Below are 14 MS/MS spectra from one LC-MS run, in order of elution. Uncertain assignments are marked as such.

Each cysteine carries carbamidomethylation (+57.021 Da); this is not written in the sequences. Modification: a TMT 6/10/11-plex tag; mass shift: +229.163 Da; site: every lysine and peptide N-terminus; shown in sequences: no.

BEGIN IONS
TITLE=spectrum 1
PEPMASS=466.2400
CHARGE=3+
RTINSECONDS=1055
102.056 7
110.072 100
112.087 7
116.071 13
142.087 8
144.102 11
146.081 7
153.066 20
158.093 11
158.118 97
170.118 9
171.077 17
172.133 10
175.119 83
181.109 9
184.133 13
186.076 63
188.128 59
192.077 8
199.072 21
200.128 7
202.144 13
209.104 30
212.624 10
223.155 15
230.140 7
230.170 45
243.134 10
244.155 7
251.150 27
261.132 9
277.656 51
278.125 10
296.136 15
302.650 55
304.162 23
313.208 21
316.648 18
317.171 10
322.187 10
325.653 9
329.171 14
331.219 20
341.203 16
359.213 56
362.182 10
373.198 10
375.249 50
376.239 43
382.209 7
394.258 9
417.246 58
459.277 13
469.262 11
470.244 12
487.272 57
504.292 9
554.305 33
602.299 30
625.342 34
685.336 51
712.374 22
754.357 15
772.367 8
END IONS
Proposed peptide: EQDT[Dehydrated]SAHLER - 70%; EQD[Dehydrated]TSAHLER - 10%; EQDTS[Dehydrated]AHLER - 5%
Fragment annotation for the first candidate: E immonium (102.056), H immonium (110.072), R-NH3 immonium (112.087), internal T[Dehydrated]S-H2O (153.066), y1-NH3 (158.093), internal T[Dehydrated]S (171.077), y1 (175.119), internal AH-CO (181.109), internal DT[Dehydrated] (199.072), internal AH (209.104), internal HL-CO (223.155), intact tag (230.170), internal LE (243.134), internal HL (251.150), y4++ (277.656), internal SAH-H2O (278.125), internal SAH (296.136), y2 (304.162), internal AHL (322.187), a1 (331.219), b1 (359.213), y3 (417.246), a2 (459.277), b2-H2O (469.262), b2-NH3 (470.244), b2 (487.272), y4 (554.305), b3 (602.299), y5 (625.342), b4 (685.336), y6 (712.374), b5-H2O (754.357), b5 (772.367)

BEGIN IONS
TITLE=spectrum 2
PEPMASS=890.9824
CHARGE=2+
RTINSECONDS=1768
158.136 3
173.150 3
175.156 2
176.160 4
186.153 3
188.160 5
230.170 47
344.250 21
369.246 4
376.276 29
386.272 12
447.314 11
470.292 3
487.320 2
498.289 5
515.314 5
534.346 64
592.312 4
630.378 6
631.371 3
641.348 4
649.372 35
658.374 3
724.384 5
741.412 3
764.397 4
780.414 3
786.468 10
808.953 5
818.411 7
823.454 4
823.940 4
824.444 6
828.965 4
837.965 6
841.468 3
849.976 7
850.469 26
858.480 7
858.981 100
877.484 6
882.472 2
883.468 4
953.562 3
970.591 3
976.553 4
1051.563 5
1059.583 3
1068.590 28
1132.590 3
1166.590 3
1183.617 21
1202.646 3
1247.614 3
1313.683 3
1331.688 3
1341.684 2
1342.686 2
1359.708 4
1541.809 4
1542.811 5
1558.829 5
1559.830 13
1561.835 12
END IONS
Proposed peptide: REE[Methyl]M[Oxidation]VLDDSAK - 90%
Calculated monoisotopic mass: 1779.9442 Da
Mass error: +3.4 ppm
Residues whose order the peaks leave open: none
Fragment annotation: intact tag (230.170), y1 (376.276), b1 (386.272), y2 (447.314), a2 (487.320), b2-NH3 (498.289), b2 (515.314), y3 (534.346), a3 (630.378), b3-NH3 (641.348), y4 (649.372), b3 (658.374), b4-CH4SO (741.412), y5 (764.397), p-CH4SO++ (858.981), y6 (877.484), p-NH3++ (882.472), b6-CH4SO (953.562), y7 (976.553), y8-CH4SO (1059.583), b7-CH4SO (1068.590), b7 (1132.590), b8-CH4SO (1183.617), y9-CH4SO (1202.646), b8 (1247.614), y10-CH4SO (1331.688), b10-CH4SO (1341.684), b10-CH4SO iso1 (1342.686)

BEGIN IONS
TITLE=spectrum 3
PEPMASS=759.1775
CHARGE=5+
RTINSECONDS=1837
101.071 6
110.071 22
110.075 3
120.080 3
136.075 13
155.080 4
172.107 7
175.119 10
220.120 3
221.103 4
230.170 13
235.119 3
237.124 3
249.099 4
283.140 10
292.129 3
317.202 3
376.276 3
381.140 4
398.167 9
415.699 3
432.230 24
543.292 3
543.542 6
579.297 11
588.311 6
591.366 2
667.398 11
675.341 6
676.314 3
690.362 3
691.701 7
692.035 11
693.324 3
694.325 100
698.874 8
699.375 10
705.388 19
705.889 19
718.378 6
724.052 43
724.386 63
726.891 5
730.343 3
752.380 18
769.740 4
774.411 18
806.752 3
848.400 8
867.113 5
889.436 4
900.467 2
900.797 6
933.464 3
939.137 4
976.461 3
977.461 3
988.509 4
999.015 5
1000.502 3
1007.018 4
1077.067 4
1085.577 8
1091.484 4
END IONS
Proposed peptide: SDFDPGQDTYQHPPKDSSGQRVDVSPTSQR with an M+2 precursor - 98%
Calculated monoisotopic mass: 3788.8396 Da
Residues whose order the peaks leave open: T9-Q11, P14-D16, S17-R21, P26-Q29
Fragment annotation: Q immonium (101.071), H immonium (110.071), F immonium (120.080), Y immonium (136.075), internal PG (155.080), y1 (175.119), intact tag (230.170), internal HP (235.119), y4-H2O++ (237.124), internal PGQ (283.140), internal YQ (292.129), b1 (317.202), internal DPGQ (398.167), b2 (432.230), b3 (579.297), y5 (588.311), internal PPKD (667.398), y6 (675.341), b4-H2O (676.314), y17+++ (691.701), y17+++ iso1 (692.035), b4 (694.325), y18+++ (724.052), y18+++ iso1 (724.386), y14++ (752.380), y19+++ (769.740), y7 (774.411), b6 (848.400), y8 (889.436), y22+++ (900.467), y22+++ iso1 (900.797), b7 (976.461), b7 iso1 (977.461), y9 (988.509), y25+++ (1000.502), y18-NH3++ (1077.067), y18++ (1085.577), b8 (1091.484)

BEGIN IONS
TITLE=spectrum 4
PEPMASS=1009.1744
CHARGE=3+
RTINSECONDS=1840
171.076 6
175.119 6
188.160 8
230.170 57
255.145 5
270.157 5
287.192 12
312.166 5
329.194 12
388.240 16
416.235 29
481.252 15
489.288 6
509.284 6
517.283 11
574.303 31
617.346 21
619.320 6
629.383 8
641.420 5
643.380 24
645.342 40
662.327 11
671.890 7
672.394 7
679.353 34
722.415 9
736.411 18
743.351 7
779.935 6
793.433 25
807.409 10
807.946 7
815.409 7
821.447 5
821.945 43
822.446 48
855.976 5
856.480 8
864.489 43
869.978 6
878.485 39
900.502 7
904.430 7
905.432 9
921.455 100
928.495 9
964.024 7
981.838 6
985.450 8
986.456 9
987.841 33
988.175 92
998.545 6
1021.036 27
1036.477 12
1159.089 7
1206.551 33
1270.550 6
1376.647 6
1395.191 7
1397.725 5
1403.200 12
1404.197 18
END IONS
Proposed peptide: GETGAP[Oxidation]GLKGENGLP[Oxidation]GDNGAP[Oxidation]GPM[Oxidation]GPR - 60%; GETGAP[Oxidation]GLKGENGLP[Oxidation]GDNGAP[Oxidation]GP[Oxidation]MGPR - 10%
Fragment annotation for the first candidate: y1 (175.119), intact tag (230.170), y2-NH3 (255.145), b1 (287.192), y3-NH3 (312.166), y3 (329.194), a2 (388.240), b2 (416.235), a3 (489.288), y5-CH4SO (509.284), b3 (517.283), b4 (574.303), a5 (617.346), internal P[Oxidation]GLK (641.420), b9++ (643.380), b5 (645.342), b10++ (671.890), b10++ iso1 (672.394), y7-CH4SO (679.353), b11++ (736.411), y7 (743.351), b12++ (793.433), y9-CH4SO (807.409), b7 (815.409), b13++ (821.945), b13++ iso1 (822.446), b14-NH3++ (869.978), b14++ (878.485), a8 (900.502), y10-CH4SO (921.455), b8 (928.495), y10 (985.450), y10 iso1 (986.456), p-CH4SO+++ (987.841), p-CH4SO+++ iso1 (988.175), b17++ (1021.036), y11-CH4SO (1036.477), y13-CH4SO (1206.551), y13 (1270.550)

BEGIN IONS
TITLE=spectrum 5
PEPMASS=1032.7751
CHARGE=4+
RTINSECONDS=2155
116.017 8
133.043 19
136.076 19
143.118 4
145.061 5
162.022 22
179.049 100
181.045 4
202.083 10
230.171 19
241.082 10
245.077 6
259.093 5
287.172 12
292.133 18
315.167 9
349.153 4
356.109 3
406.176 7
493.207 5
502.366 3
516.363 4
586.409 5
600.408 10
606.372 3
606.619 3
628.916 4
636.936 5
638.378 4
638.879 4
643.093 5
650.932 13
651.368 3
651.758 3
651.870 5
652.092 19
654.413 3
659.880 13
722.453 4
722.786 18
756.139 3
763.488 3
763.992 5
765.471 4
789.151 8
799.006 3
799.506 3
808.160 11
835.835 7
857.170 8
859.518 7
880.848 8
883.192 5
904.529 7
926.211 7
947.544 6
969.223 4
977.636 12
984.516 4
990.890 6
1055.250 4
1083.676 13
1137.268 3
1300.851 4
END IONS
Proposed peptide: KKSPATPQAKPDGAAGM[Oxidation]AAEEEEDEYSGGLC with an M+1 precursor - 98%
Calculated monoisotopic mass: 4126.0646 Da
Residues whose order the peaks leave open: K1-S3, P4-A5, P7-Q8, P11-D12, G13-A14, E21-Y26
Fragment annotation: C(cam) immonium (133.043), Y immonium (136.076), internal SG (145.061), y1 (179.049), internal SGG (202.083), intact tag (230.171), internal EE-H2O (241.082), internal ED (245.077), internal EE (259.093), y2 (292.133), internal SGGL (315.167), y3 (349.153), y4 (406.176), y5 (493.207), b3++ (516.363), b5++ (600.408), b6++ (650.932), b10+++ (652.092), internal PQAK (654.413), b12+++ (722.786), b8++ (763.488), b8++ iso1 (763.992), b14+++ (765.471), b15+++ (789.151), b9++ (799.006), b9++ iso1 (799.506), b16+++ (808.160), b17+++ (857.170), b18+++ (880.848), b19+++ (904.529), b20+++ (947.544), b10++ (977.636), b12++ (1083.676), b6 (1300.851)

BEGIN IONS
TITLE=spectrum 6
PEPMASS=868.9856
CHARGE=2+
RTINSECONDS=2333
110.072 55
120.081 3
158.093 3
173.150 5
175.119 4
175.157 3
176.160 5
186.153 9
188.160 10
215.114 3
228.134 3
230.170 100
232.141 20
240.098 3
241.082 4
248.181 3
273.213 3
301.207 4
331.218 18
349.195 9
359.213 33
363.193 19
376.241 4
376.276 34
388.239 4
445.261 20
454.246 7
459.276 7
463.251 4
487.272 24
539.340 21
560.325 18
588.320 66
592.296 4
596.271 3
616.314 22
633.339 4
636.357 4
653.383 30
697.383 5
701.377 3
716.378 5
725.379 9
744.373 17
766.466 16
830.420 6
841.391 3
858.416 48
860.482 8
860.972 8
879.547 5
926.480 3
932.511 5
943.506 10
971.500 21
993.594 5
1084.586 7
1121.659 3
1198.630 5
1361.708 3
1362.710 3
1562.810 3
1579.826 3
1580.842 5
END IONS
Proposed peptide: Q[Deamidated]QEQNIINYK - 98%
Calculated monoisotopic mass: 1735.9510 Da
Mass error: +3.2 ppm
Residues whose order the peaks leave open: none
Fragment annotation: internal NI (228.134), intact tag (230.170), a1 (331.218), b1 (359.213), y1 (376.276), a2 (459.276), b2 (487.272), y2 (539.340), a3 (588.320), b3 (616.314), y3-NH3 (636.357), y3 (653.383), a4 (716.378), b4 (744.373), y4 (766.466), a5 (830.420), b5-NH3 (841.391), b5 (858.416), y5 (879.547), a6 (943.506), b6 (971.500), y6 (993.594), b7 (1084.586), y7 (1121.659), b8 (1198.630)

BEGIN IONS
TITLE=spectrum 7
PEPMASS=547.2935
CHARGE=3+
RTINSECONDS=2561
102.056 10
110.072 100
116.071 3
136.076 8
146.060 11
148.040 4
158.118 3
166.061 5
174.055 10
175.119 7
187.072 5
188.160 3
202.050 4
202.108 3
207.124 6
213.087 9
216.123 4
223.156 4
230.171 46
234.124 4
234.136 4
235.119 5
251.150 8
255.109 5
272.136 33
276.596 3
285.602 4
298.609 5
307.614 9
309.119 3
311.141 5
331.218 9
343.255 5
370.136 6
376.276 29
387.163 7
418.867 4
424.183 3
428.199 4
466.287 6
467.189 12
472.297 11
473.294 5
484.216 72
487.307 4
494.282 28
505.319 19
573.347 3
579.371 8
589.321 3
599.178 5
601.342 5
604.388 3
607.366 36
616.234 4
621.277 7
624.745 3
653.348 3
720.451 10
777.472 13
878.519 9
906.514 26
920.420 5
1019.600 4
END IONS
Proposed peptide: TYIIGELHPDD[Dehydrated]R - 90%
Calculated monoisotopic mass: 1638.8569 Da
Mass error: +1.1 ppm
Residues whose order the peaks leave open: none
Fragment annotation: E immonium (102.056), H immonium (110.072), Y immonium (136.076), y1 (175.119), internal GE (187.072), internal HP-CO (207.124), internal PD (213.087), internal LH-CO (223.156), intact tag (230.171), internal HP (235.119), internal LH (251.150), y2-NH3 (255.109), y2 (272.136), y5++ (311.141), b1 (331.218), y3-NH3 (370.136), y3 (387.163), a2 (466.287), y4-NH3 (467.189), y4 (484.216), b2 (494.282), a3 (579.371), b3 (607.366), y5 (621.277), b4 (720.451), b5 (777.472), a6 (878.519), b6 (906.514), y8 (920.420), b7 (1019.600)

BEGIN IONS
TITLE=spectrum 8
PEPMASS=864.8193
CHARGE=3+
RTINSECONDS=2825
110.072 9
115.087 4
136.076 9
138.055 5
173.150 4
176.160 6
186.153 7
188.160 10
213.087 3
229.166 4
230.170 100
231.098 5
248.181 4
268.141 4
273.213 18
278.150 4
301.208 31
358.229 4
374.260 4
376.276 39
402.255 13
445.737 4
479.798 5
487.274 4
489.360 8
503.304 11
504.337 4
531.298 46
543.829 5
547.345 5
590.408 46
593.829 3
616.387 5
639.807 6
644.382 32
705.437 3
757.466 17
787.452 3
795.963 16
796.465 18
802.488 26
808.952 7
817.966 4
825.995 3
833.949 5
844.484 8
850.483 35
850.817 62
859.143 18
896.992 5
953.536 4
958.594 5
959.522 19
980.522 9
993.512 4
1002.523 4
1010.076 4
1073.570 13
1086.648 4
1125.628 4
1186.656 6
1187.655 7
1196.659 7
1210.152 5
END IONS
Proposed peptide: ATEILSDNIYR[Deamidated]QRPDTLK - 99%
Calculated monoisotopic mass: 2591.4325 Da
Mass error: +1.4 ppm
Residues whose order the peaks leave open: S6-D7, Y10-R11
Fragment annotation: Y immonium (136.076), internal PD (213.087), intact tag (230.170), internal TE (231.098), a1 (273.213), b1 (301.208), a2 (374.260), y1 (376.276), b2 (402.255), y6++ (479.798), y2 (489.360), a3 (503.304), b3 (531.298), y7++ (543.829), y3 (590.408), a4 (616.387), b4 (644.382), y4 (705.437), b5 (757.466), y5 (802.488), y11-NH3++ (808.952), p-NH3+++ (859.143), y6 (958.594), b7 (959.522), b15-NH3++ (993.512), b8 (1073.570), y7 (1086.648), b9 (1186.656), b9 iso1 (1187.655)

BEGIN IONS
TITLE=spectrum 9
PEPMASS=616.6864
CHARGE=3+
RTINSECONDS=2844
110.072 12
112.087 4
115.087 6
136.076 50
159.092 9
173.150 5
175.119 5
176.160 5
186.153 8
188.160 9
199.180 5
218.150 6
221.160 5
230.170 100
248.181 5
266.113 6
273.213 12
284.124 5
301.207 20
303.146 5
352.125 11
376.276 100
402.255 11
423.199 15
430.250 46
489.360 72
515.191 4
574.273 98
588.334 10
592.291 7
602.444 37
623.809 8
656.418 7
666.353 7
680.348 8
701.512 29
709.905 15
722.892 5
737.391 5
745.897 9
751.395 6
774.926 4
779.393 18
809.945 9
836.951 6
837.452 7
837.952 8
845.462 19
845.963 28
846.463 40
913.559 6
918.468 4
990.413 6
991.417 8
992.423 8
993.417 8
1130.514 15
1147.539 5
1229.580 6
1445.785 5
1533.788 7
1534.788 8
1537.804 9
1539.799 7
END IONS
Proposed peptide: AEWYRD[Dehydrated]DVLLK - 45%; AEWYRDD[Dehydrated]VLLK - 45%
Fragment annotation for the first candidate: R-NH3 immonium (112.087), Y immonium (136.076), W immonium (159.092), intact tag (230.170), a1 (273.213), b1 (301.207), y1 (376.276), a2 (402.255), b2 (430.250), y2 (489.360), b7++ (574.273), a3 (588.334), y3 (602.444), b8++ (623.809), b9++ (680.348), y4 (701.512), y9++ (709.905), a4 (751.395), b4 (779.393), y6 (913.559), b5-NH3 (918.468), b7-NH3 (1130.514), b7 (1147.539), b8-NH3 (1229.580)

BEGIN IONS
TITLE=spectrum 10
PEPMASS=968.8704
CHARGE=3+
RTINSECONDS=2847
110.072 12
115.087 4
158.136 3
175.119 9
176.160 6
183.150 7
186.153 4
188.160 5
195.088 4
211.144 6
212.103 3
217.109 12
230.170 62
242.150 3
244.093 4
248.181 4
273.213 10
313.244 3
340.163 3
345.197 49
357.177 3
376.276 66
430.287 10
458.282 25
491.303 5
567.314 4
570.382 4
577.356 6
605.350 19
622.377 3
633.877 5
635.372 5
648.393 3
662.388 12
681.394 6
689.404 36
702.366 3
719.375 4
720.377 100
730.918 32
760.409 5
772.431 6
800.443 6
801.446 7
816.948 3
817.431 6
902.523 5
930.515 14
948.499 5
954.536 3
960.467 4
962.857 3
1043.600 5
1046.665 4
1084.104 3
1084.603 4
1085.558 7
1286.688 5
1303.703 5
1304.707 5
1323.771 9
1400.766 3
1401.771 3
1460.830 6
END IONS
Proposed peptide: DLFDPIIQDRHGGYKPTDK with an M+2 precursor - 60%; DLFDPIIQ[Deamidated]DRHGGYKPTDK with an M+1 precursor - 30%
Fragment annotation for the first candidate: H immonium (110.072), internal PI-CO (183.150), internal HG (195.088), internal PI (211.144), intact tag (230.170), internal IQ (242.150), internal QD (244.093), b1 (345.197), internal IQD (357.177), y1 (376.276), a2 (430.287), b2 (458.282), y2 (491.303), internal PIIQD (567.314), a3 (577.356), b3 (605.350), y7++ (633.877), internal GGYK (635.372), y8++ (662.388), y4 (689.404), b4-H2O (702.366), b4 (720.377), y9++ (730.918), b5 (817.431), a6 (902.523), b6 (930.515), b7 (1043.600), y5 (1046.665), b9 (1286.688), y8 (1323.771), y9 (1460.830)

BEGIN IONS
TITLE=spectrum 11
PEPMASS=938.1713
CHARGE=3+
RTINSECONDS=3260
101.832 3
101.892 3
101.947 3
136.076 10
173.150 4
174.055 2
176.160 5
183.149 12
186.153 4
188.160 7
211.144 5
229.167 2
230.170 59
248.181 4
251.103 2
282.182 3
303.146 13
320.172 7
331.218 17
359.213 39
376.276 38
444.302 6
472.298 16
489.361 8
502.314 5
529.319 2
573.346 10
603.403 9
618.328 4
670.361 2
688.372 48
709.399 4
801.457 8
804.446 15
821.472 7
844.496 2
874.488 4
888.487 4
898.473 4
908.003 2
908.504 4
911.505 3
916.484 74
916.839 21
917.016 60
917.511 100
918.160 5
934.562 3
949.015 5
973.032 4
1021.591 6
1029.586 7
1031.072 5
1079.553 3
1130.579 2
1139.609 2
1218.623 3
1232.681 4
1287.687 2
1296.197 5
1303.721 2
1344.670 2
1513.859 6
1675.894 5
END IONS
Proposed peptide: ELTDLDYRPIAM[Oxidation]QSLW[Dioxidation]NIK - 85%
Calculated monoisotopic mass: 2811.4883 Da
Mass error: +1.4 ppm
Residues whose order the peaks leave open: P9-Q13
Fragment annotation: Y immonium (136.076), internal PI-CO (183.149), internal PI (211.144), intact tag (230.170), internal PIA (282.182), internal YR (320.172), a1 (331.218), b1 (359.213), y1 (376.276), a2 (444.302), b2 (472.298), y2 (489.361), b3 (573.346), y3 (603.403), b8++ (618.328), b4-H2O (670.361), b4 (688.372), b5 (801.457), y4-NH3 (804.446), y4 (821.472), a6 (888.487), b6-H2O (898.473), b6 (916.484), p-CH4SO+++ (916.839), y13-CH4SO++ (917.016), y13-CH4SO++ iso1 (917.511), y5 (934.562), y13++ (949.015), y6 (1021.591), b7 (1079.553), b8-NH3 (1218.623), y8-CH4SO (1232.681), y9-CH4SO (1303.721), y11-CH4SO (1513.859)

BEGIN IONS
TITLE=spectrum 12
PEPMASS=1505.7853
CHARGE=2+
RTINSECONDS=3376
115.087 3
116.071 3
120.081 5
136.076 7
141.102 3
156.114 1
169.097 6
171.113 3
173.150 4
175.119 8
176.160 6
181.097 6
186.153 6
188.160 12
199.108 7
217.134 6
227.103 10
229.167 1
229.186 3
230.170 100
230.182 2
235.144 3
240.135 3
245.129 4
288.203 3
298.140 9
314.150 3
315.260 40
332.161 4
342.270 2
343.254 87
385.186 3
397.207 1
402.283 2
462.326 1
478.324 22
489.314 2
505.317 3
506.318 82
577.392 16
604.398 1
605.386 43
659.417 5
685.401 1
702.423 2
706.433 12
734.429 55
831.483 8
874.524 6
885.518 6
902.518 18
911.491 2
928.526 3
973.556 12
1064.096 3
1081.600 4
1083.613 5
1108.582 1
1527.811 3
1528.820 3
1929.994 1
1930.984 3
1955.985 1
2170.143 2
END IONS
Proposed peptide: LYVEPAAPFSAPTYM[Oxidation]PTPEAVSRIR with an M+2 precursor - 65%
Fragment annotation: F immonium (120.081), Y immonium (136.076), internal PA-CO (141.102), internal PA (169.097), internal AV (171.113), y1 (175.119), internal PT-H2O (181.097), internal PT (199.108), internal PF-CO (217.134), internal EP (227.103), intact tag (230.170), internal PAA (240.135), internal PF (245.129), y2 (288.203), internal EPA (298.140), internal PFS-H2O (314.150), a1 (315.260), internal PFS (332.161), b1 (343.254), internal VEPA (397.207), a2 (478.324), b2 (506.318), a3 (577.392), b3 (605.386), a4 (706.433), b4 (734.429), b5 (831.483), a6 (874.524), b6 (902.518), b7 (973.556)

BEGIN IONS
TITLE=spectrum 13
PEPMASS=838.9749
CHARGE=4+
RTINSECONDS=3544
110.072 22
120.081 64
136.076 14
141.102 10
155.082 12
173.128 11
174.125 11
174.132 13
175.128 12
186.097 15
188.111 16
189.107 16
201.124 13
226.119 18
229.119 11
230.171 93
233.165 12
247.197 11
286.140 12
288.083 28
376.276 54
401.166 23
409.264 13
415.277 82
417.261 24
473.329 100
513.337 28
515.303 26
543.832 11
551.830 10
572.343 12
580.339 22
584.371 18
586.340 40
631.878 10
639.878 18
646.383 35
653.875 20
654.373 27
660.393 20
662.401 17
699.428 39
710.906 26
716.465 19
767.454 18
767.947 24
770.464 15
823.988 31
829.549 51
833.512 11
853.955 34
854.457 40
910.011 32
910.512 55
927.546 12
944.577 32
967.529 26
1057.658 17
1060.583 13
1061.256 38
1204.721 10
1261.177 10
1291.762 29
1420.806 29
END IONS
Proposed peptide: KTEP[Oxidation]ATGFIDGDLIESFLDISRPK - 40%
Fragment annotation: F immonium (120.081), internal IS-CO (173.128), internal IS (201.124), internal ID (229.119), intact tag (230.171), internal P[Oxidation]AT (286.140), internal DGD (288.083), y1 (376.276), internal IDGD (401.166), b3++ (409.264), y5++ (415.277), y2 (473.329), b6++ (551.830), b7++ (580.339), y9++ (646.383), b8++ (653.875), b8++ iso1 (654.373), y4-NH3 (699.428), y10++ (710.906), y4 (716.465), y11++ (767.454), y12++ (823.988), y5 (829.549), b12++ (853.955), b12++ iso1 (854.457), y14++ (910.011), y14++ iso1 (910.512), y6-NH3 (927.546), y6 (944.577), y15++ (967.529), y7 (1057.658), y8 (1204.721), y9 (1291.762), y10 (1420.806)

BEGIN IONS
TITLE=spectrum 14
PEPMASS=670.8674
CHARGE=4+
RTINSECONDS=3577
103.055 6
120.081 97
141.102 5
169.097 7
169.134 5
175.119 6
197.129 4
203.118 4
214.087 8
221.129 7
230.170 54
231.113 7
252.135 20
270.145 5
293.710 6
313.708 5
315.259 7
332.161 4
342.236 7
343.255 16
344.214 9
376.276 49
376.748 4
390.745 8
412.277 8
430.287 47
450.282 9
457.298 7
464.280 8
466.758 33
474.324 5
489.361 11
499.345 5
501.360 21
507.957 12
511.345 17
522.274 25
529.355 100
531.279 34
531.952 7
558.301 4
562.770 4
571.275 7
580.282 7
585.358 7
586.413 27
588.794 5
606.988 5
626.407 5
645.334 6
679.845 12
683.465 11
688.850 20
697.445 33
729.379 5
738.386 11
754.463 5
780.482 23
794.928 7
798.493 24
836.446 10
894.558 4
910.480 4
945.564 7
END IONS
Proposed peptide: LSVPATFM[Oxidation]LVSLDEGPGPPIK + a potassium ion in place of a proton (+37.956 Da) (site open) - 85%; LSVPATFMLVSLDEGP[Oxidation]GPPIK, carrying a potassium ion in place of a proton (+37.956 Da) at an undetermined site - 5%
Fragment annotation for the first candidate: F immonium (120.081), internal PA-CO (141.102), internal PA (169.097), internal VP-CO (169.134), internal VP (197.129), intact tag (230.170), internal PGP (252.135), internal PAT (270.145), y3++ (293.710), a1 (315.259), y4++ (342.236), b1 (343.255), y1 (376.276), b2-H2O (412.277), b2 (430.287), y2 (489.361), a3 (501.360), b3-H2O (511.345), y8-H2O++ (522.274), b3 (529.355), y8++ (531.279), y9-NH3++ (580.282), y3 (586.413), y9++ (588.794), b4 (626.407), y10++ (645.334), y11-H2O++ (679.845), y4 (683.465), y11++ (688.850), b5 (697.445), y12-H2O++ (729.379), y12++ (738.386), b6-H2O (780.482), y13++ (794.928), b6 (798.493), y7 (894.558), b7 (945.564)

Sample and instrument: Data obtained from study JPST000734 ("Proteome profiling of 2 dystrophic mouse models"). The sample was prepared from Mus musculus. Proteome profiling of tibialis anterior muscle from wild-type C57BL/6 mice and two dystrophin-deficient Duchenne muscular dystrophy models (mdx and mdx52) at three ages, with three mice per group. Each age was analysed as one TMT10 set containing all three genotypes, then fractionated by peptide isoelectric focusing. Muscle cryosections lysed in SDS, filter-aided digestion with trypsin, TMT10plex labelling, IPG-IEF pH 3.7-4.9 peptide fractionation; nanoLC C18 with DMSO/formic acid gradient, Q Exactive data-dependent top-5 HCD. The sample: strain: C57BL/6 background; material: tibialis anterior muscle; health: mixed: healthy and Duchenne muscular dystrophy models; time: 16 weeks of age; multiplexed genotypes: wild type, mdx, mdx52 (3 mice each); fraction: IEF fraction 47. The protease used was trypsin. Tandem mass spectra were obtained on Q Exactive by means of HCD fragmentation.